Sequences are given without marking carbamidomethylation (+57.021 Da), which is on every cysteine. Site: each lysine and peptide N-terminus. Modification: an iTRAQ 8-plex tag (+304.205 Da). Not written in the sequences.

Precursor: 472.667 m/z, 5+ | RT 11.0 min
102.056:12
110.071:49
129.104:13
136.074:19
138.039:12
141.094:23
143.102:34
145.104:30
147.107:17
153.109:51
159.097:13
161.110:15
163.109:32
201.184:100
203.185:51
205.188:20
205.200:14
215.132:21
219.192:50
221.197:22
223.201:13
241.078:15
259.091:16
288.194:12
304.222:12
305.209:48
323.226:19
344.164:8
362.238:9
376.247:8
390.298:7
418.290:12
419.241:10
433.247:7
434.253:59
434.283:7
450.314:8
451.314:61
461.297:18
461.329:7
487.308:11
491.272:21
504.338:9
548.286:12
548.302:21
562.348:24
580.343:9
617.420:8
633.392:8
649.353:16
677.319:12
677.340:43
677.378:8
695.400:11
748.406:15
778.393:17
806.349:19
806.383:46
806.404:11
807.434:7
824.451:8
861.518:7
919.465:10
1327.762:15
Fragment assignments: Imm-E at 102.056 | intact tag at 305.209 | b1 at 434.253 | y1-NH3 at 434.283 | y1 at 451.314 | b2 at 491.272 | b3 at 548.302 | y2-H2O at 562.348 | y2 at 580.343 | int(IAK) at 617.420 | int(AKE) at 633.392 | a4 at 649.353 | b4 at 677.340 | y3-H2O at 677.378 | y3 at 695.400 | int(AKED) at 748.406 | a5 at 778.393 | b5 at 806.383 | y4-H2O at 806.404 | y4 at 824.451 | b6 at 919.465 | y6 at 1327.762
First choice: EGGEEIIAKEDEK
Probability: 0.99
Molecular formula: C81[13C]21H171N24[15N]3O35 | Matched intensity: 36% | Backbone bonds with an ion: 11 of 12 | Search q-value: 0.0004 | Protein: Alpha-1,4 glucan phosphorylase (Ahy_A10g047551, A0A445B2U3) | Residues: 555-567 | Organism: Arachis hypogaea | Precursor neutral mass: 2358.299 Da | Order not shown by the fragments: A8-K9

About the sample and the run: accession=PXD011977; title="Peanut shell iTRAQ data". Derived from Arachis hypogaea. Experimental condition: run type: fraction series; material: shell; extract: high-pH reversed-phase peptide fraction; itraq channels: mixed treatment conditions. Enzymatic digestion was performed using trypsin. Acquisition instrument: TripleTOF 5600.